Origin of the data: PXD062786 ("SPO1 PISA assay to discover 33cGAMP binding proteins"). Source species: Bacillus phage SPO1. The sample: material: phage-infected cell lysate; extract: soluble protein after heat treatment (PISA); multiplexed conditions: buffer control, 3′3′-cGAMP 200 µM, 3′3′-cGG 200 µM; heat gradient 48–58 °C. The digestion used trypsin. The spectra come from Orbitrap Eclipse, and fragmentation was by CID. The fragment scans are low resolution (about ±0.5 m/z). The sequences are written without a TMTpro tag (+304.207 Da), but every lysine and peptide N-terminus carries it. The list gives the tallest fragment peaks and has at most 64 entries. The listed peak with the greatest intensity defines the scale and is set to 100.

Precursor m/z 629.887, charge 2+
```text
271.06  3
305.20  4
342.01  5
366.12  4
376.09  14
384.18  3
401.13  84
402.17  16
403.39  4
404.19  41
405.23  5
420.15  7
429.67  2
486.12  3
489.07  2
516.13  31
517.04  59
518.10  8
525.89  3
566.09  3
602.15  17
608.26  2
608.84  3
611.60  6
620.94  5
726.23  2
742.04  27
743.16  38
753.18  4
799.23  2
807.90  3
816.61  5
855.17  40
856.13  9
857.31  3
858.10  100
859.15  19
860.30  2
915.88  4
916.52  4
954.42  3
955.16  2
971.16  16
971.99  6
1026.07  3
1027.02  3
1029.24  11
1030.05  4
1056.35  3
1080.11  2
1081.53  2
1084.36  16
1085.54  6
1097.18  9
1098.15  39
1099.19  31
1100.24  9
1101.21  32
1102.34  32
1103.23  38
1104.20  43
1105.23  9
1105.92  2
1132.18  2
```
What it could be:
1) VLPEDLLR (99%)
Mods: only the fixed ones
Formula: C51[13C]7H100N12[15N]2O16
Monoisotopic mass: 1257.7617 Da
Backbone bonds with an ion: 6 of 7
Measured neutral mass: 1257.759 Da
Assignments: a1 = 376.09; y3 = 401.13; y3 M+1 = 402.17; b1 = 404.19; b1 M+1 = 405.23; a2 = 489.07; y4 = 516.13; b2 = 517.04; b2 M+1 = 518.10; y6 = 742.04; b4 = 743.16; y7 = 855.17; y7 M+1 = 856.13; b5 = 858.10; b5 M+1 = 859.15; b6 = 971.16; b6 M+1 = 971.99; a7 = 1056.35; b7 = 1084.36; b7 M+1 = 1085.54